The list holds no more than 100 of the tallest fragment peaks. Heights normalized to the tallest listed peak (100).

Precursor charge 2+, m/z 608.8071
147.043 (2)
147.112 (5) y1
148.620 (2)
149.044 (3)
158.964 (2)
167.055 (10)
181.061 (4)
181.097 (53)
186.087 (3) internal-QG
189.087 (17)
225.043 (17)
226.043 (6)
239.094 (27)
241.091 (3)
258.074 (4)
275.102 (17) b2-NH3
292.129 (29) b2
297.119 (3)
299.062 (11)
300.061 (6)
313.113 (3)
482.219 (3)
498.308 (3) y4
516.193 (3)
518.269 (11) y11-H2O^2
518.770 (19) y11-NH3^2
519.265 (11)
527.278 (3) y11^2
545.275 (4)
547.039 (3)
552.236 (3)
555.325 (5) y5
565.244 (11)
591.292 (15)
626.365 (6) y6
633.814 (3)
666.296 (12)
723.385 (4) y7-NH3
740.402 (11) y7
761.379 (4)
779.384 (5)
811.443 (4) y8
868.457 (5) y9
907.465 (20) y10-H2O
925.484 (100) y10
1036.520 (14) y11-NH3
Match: YQGGANAGHTIK 0.99
Modifications: none
Chemical formula: C52H81N17O17
Precursor mass error: +0.0 ppm
Intensity explained: 51%
Neutral mass: 1215.600 Da
Residues whose order the peaks leave open: H9-I11

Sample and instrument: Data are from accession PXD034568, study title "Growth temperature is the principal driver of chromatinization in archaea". The study asks what drives the large variation in nucleoid-associated protein (NAP) abundance across archaea, combining phylogenomics with quantitative proteomics. This deposit holds whole-cell extract proteomes of Methanomassiliicoccus luminyensis, used to measure relative NAP investment as a fraction of total protein. Conditions of this sample: organism: Methanomassiliicoccus luminyensis; strain: DSM 25720; material: cells; extract: whole cell extract; time: 10 days growth. The proteins had been digested by trypsin. Spectra were acquired by HCD fragmentation; the instrument was Q Exactive.